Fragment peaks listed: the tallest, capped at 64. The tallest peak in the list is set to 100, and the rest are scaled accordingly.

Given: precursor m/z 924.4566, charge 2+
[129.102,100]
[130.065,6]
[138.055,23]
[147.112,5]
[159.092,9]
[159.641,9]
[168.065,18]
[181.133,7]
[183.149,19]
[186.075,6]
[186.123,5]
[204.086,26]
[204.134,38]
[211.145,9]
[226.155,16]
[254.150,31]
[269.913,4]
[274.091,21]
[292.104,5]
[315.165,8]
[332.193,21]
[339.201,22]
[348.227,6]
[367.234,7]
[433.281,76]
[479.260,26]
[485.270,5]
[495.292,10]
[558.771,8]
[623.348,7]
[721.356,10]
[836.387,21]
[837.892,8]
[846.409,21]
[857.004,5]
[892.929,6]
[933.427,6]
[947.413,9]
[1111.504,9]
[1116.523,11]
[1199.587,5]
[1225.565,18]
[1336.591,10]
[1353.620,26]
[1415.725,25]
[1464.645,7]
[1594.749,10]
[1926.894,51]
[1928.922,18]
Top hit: (cam)-VPLQQNFQDNQFQGK [85%]
Modified residues: carbamidomethylation on the N-terminus
Elemental formula: C81H122N24O26
Calculated monoisotopic mass: 1846.8962 Da
Cleavages seen: 12 of 14
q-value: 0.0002
Organism: Homo sapiens
Order not fixed by the main ion series: F7-Q8, N10-Q11
Identified fragments: {"129.102": "a1", "147.112": "y1", "183.149": "internal PL-CO", "186.123": "y2-H2O", "204.134": "y2", "211.145": "internal PL", "226.155": "a2", "254.150": "b2", "315.165": "y3-NH3", "332.193": "y3", "339.201": "internal PLQ", "367.234": "b3", "479.260": "y4", "495.292": "b4", "623.348": "b5", "721.356": "y6", "836.387": "y7", "837.892": "y14-NH3 2+", "846.409": "y14 2+", "947.413": "y8-NH3", "1111.504": "y9", "1225.565": "y10", "1336.591": "y11-NH3", "1353.620": "y11", "1464.645": "y12-NH3", "1594.749": "y13"}

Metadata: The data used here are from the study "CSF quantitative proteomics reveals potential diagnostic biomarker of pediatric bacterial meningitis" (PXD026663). The sample under study is from Homo sapiens. The peptides result from digestion with trypsin. The instrument was Q Exactive. Fragment peaks have been charge-reduced to 1+ wherever their charge could be determined.